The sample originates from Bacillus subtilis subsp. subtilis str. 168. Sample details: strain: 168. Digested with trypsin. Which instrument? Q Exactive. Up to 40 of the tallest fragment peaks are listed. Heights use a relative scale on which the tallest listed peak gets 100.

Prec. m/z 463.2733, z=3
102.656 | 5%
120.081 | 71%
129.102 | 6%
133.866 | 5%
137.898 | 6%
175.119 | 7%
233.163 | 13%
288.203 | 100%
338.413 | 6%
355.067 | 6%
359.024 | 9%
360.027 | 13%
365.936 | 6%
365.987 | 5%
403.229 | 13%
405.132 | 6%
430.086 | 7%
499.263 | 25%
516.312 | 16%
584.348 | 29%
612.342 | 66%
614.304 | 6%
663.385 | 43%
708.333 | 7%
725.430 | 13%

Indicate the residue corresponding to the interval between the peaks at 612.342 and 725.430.
Measured gap 113.088 versus residue mass 113.084: a match to leucine or isoleucine (L/I).

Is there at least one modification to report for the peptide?
No, nothing to report.

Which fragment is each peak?
120.081 (imm. F), 175.119 (y1), 288.203 (y2), 403.229 (y3), 499.263 (b5), 516.312 (y4), 584.348 (a6), 612.342 (b6), 663.385 (y5), 725.430 (b7)

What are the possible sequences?
RDLGGLIFIDLR 99%

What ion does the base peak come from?
m/z 288.203: y2, the last 2 residues (LR), charge 1+.